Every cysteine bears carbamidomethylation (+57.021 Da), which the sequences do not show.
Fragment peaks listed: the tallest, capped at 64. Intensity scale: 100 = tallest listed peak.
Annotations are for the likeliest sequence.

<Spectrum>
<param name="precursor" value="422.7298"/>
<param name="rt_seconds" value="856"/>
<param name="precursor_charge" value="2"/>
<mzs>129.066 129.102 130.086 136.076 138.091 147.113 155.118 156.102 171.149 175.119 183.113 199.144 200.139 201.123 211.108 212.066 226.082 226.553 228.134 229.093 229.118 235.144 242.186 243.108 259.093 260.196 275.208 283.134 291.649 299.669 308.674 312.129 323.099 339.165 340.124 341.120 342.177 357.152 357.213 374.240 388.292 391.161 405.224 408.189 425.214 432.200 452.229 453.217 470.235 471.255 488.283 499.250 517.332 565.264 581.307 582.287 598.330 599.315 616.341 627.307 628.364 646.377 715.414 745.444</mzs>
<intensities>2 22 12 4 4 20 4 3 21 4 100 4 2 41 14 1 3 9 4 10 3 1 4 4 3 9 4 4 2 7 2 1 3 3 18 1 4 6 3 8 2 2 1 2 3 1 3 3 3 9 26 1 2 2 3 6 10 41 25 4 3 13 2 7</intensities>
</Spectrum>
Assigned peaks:
ion	m/z
y1-H2O	129.102
y1-NH3	130.086
y1	147.113
internal VQ-CO	200.139
a2	201.123
b2-H2O	211.108
internal VQ	228.134
internal NN	229.093
b2	229.118
y2-H2O	242.186
internal QN	243.108
y2	260.196
y5(2+)	308.674
b3-H2O	339.165
internal VQN	342.177
internal QNN	357.152
y3-NH3	357.213
y3	374.240
internal QNNL	470.235
y4-NH3	471.255
y4	488.283
y5-NH3	599.315
y5	616.341
y6	715.414
Candidate: EVQNNLK (99%)
Formula: C35H61N11O13
Monoisotopic mass: 843.4450 Da
Error: +0.0 ppm
Matched intensity: 50%
Bond coverage: 6 of 6
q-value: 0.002
Measured neutral mass: 843.445 Da
Peptide ends: one end was not made by the enzyme

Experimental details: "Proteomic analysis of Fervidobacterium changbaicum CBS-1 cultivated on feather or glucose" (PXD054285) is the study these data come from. The biological material was derived from Fervidobacterium changbaicum. Conditions of this sample: strain: CBS-1; genome: CP026721. The proteins were cleaved with trypsin. Instrument: Orbitrap Exploris 480.